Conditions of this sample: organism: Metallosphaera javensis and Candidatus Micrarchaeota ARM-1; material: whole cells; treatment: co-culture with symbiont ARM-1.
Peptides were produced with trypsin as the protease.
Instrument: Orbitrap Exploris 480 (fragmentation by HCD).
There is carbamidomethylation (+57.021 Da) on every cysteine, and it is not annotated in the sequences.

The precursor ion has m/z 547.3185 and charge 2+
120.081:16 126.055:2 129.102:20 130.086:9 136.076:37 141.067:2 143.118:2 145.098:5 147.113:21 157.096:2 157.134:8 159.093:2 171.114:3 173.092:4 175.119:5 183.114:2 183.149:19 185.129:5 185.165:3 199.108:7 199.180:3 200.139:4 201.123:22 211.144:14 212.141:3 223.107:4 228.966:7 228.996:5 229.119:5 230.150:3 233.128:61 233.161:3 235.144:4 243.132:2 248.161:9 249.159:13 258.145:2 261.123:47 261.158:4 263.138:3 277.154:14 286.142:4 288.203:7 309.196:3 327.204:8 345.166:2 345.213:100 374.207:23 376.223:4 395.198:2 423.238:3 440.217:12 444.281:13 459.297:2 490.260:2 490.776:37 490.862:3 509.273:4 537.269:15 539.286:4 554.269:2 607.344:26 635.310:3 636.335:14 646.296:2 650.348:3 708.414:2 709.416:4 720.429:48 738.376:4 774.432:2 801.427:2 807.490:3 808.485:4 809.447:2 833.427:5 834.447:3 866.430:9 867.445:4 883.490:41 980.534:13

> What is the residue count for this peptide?
9 residues.

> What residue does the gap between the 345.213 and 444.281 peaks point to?
Between the peaks lies a gap of 99.068, matching valine (V), for which the residue mass is 99.068.

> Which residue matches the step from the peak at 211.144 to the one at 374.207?
Peak-to-peak difference 163.063; matches tyrosine (Y), residue mass 163.063.

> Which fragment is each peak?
{"147.11": "y1", "248.16": "y2", "345.21": "y3", "444.28": "y4", "607.34": "y5", "720.43": "y6", "883.49": "y7", "490.78": "y8++", "211.14": "b2", "374.21": "b3", "650.35": "b5", "129.10": "y1-H2O", "130.09": "y1-NH3", "230.15": "y2-H2O", "327.20": "y3-H2O", "183.15": "a2", "171.11": "internal PT-CO", "199.11": "internal PT", "233.13": "internal PY-CO", "235.14": "internal YV-CO", "249.16": "internal YI-CO", "261.12": "internal PY", "263.14": "internal YV", "277.15": "internal YI", "376.22": "internal IYV", "440.22": "internal YIY", "537.27": "internal PYIY", "539.29": "internal YIYV", "636.34": "internal PYIYV", "136.08": "Imm-Y"}

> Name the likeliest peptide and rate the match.
IPYIYVPTK (0.99)

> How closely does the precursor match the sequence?
+0.5 ppm, based on a calculated m/z of 547.3182.

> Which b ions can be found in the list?
b2, b3 and b5.

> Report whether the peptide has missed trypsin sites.
Zero missed sites.